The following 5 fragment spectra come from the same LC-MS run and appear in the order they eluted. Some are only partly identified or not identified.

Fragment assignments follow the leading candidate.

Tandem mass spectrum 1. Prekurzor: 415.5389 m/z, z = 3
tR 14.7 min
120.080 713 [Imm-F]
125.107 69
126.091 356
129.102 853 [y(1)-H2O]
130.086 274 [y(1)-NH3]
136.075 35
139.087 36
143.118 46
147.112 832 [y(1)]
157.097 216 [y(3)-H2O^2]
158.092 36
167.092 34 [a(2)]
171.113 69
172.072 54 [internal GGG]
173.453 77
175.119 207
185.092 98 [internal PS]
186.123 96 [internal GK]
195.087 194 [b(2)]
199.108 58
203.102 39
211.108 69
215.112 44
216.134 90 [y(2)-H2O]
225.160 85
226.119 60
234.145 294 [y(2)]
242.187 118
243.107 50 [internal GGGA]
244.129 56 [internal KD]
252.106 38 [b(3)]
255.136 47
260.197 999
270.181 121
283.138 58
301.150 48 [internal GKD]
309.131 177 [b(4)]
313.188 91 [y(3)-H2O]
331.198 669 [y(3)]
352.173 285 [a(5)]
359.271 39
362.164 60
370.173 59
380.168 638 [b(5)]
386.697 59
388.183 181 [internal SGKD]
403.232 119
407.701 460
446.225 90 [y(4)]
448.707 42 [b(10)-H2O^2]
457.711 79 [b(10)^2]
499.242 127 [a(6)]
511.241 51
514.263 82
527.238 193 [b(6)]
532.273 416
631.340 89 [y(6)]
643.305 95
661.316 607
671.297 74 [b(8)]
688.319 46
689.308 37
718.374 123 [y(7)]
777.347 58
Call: HGGGAFSGKDPSK [99%]

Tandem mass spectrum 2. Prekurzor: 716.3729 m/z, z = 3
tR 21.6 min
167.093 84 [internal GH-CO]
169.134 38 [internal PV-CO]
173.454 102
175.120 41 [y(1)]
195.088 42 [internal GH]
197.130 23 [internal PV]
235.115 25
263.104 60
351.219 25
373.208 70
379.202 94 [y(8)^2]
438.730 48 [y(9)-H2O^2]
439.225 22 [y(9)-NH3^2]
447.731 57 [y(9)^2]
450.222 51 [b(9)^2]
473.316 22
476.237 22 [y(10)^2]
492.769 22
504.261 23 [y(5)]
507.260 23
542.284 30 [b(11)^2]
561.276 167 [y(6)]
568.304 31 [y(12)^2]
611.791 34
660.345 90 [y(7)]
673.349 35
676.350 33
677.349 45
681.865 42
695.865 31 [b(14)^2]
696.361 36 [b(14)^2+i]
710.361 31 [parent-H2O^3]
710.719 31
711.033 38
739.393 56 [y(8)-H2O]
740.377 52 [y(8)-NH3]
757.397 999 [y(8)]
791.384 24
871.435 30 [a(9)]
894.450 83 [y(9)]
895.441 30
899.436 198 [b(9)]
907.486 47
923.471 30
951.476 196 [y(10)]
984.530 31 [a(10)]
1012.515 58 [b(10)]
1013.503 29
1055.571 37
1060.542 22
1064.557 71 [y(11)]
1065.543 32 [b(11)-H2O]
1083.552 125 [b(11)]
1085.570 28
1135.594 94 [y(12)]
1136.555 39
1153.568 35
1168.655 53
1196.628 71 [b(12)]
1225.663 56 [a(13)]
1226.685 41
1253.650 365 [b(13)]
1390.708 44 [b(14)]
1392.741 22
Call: ERTNVNGGAIALGHPVGASGNR [90%]

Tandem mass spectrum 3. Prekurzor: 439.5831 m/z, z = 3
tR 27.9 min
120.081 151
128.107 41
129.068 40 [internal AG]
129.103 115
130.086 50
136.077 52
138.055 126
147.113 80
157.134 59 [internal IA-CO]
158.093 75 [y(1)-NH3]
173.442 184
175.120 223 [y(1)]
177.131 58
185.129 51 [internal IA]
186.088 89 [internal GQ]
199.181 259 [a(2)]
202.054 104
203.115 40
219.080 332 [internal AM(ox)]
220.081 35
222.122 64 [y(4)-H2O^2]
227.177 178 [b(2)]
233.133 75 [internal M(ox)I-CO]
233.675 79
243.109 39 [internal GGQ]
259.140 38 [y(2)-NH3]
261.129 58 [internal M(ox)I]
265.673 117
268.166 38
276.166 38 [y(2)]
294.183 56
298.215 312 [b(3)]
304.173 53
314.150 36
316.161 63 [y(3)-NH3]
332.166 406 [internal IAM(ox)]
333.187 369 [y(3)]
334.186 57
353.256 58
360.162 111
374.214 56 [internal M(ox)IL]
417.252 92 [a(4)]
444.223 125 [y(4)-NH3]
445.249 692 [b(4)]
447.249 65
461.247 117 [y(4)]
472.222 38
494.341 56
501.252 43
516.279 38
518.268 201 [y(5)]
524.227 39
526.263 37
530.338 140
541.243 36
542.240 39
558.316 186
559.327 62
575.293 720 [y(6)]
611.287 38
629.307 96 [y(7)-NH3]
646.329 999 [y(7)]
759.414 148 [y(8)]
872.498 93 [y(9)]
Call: IIAM(ox)ILAGGQGTR [99%]

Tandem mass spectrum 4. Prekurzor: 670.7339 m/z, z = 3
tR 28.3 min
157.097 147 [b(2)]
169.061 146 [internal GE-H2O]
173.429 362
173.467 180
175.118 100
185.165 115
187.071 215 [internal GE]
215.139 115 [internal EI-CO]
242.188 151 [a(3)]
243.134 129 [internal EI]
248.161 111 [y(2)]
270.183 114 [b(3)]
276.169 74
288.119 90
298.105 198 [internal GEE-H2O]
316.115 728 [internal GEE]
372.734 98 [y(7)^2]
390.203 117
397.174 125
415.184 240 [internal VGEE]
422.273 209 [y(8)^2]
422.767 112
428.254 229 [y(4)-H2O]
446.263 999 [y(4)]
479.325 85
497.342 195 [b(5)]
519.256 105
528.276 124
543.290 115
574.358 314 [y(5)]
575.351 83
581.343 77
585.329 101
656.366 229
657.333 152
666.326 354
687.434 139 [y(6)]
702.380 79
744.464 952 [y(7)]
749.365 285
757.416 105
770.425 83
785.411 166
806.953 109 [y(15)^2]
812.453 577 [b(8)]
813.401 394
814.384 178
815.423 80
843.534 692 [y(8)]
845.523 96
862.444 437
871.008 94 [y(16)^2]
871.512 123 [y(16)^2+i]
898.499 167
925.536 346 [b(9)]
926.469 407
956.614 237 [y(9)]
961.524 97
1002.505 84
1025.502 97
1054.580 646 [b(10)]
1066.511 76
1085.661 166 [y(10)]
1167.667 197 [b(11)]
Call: GVIKVGEEIEIVGIKPTTK [99%]

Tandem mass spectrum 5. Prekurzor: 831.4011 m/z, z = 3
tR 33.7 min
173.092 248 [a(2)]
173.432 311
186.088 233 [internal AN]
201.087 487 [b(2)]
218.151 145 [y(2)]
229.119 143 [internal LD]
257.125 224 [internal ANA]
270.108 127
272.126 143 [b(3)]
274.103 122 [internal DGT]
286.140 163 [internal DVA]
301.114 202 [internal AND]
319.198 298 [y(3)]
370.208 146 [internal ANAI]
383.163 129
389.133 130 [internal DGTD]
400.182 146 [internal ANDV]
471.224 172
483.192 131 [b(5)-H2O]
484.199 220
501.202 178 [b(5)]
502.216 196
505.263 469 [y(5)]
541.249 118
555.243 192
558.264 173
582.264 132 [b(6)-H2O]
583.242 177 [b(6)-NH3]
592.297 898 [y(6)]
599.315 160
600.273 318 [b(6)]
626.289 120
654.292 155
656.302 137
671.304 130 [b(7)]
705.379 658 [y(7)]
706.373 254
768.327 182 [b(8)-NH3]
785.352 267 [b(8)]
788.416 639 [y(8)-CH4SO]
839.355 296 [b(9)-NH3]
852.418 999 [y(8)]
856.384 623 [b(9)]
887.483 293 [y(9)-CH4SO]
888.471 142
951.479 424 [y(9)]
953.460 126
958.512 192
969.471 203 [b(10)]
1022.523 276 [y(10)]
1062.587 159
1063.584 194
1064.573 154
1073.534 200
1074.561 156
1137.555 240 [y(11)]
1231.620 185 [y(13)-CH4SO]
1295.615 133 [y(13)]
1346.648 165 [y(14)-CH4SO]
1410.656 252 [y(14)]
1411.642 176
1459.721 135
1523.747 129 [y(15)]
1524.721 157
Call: AEANDVANAILDGTDAVM(ox)LSGETAK [50%]; or AEANDVANAIIDGTDAVM(ox)LSGETAK [50%]
Leucine and isoleucine cannot be told apart here.

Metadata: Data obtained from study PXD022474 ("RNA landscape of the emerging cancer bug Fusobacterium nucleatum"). In terms of species, the sample is from Fusobacterium nucleatum subsp. nucleatum ATCC 23726. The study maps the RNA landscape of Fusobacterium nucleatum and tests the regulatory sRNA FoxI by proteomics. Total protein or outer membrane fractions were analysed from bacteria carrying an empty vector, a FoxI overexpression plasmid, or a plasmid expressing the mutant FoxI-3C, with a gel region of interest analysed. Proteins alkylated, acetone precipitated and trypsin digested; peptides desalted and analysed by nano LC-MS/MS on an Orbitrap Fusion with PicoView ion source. Sample conditions: strain: ATCC 23726. The sample was digested using trypsin. Instrument: Orbitrap Fusion, HCD.